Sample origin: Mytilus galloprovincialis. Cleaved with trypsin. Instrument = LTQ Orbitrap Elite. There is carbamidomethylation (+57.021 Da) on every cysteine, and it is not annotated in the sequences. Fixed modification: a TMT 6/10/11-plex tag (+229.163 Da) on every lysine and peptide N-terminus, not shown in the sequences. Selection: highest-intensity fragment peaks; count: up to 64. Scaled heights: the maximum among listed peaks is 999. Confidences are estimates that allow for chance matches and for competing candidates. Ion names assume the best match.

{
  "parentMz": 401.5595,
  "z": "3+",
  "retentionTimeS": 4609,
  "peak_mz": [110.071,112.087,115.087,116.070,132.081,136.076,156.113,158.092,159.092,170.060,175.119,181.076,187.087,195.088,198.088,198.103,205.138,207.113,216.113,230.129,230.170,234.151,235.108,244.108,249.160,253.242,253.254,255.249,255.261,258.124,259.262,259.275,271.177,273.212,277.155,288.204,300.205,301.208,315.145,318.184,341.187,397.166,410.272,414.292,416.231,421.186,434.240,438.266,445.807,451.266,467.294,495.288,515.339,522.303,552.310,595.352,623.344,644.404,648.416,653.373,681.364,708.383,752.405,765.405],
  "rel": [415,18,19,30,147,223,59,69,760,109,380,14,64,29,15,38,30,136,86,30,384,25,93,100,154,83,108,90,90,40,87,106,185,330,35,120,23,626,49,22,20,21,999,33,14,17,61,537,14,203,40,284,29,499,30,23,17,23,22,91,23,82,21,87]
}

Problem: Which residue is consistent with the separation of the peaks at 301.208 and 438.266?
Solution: That is a gap of 137.058, so it matches histidine (H) (residue mass 137.059).

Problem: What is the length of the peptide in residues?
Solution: 8 residues in total.

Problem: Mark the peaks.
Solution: 110.071: H immonium, 112.087: R-NH3 immonium, 136.076: Y immonium, 158.092: y1-NH3, 159.092: W immonium, 175.119: y1, 195.088: internal-HG, 207.113: internal-AY-CO, 216.113: internal-GW-CO, 230.129: internal-WA-CO, 230.170: intact tag, 235.108: internal-AY, 244.108: internal-GW, 249.160: internal-YI-CO, 258.124: internal-WA, 271.177: y2-NH3, 273.212: a1, 277.155: internal-YI, 288.204: y2, 301.208: b1, 315.145: internal-GWA, 341.187: b4^2, 410.272: a2, 421.186: internal-WAY, 434.240: y3-NH3, 438.266: b2, 451.266: y3, 467.294: a3, 495.288: b3, 522.303: y4, 653.373: a4, 681.364: b4, 708.383: y5, 752.405: b5, 765.405: y6

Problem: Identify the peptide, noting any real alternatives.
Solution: AHGWAYIR - 0.99